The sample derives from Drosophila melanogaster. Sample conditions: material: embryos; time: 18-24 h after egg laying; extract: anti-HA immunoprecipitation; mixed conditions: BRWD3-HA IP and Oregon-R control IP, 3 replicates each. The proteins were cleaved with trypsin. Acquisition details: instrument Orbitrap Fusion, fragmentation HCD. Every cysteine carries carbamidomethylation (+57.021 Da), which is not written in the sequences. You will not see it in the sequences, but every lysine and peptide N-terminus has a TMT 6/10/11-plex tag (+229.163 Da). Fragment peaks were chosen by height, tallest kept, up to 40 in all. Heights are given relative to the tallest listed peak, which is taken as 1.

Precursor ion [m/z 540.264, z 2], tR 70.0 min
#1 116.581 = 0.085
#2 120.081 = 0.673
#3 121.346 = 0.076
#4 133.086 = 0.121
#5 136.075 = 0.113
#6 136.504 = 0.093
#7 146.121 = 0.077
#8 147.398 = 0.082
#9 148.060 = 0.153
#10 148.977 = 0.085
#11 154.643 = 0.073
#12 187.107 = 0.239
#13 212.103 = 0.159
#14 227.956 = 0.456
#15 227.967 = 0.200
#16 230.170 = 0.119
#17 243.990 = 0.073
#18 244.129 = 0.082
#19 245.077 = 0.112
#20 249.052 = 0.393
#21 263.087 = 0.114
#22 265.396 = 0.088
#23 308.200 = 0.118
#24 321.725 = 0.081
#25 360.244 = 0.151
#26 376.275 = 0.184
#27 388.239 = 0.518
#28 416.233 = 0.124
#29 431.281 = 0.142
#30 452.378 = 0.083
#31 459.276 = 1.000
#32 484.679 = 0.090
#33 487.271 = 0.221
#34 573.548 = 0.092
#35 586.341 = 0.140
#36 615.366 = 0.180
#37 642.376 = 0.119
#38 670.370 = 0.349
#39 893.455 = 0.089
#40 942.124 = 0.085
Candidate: SAAPNFDE 98%
Modified residues: only the fixed ones | Theoretical neutral mass: 1078.5134 Da | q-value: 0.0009 | Taxon: Drosophila melanogaster
Annotation:
m/z 459.276: b3
m/z 120.081: imm(F)
m/z 388.239: b2
m/z 670.370: b5
m/z 212.103: int(PN)
m/z 148.060: y1
m/z 360.244: a2
m/z 431.281: a3
m/z 230.170: whole tag
m/z 642.376: a5
m/z 263.087: y2
m/z 245.077: y2-H2O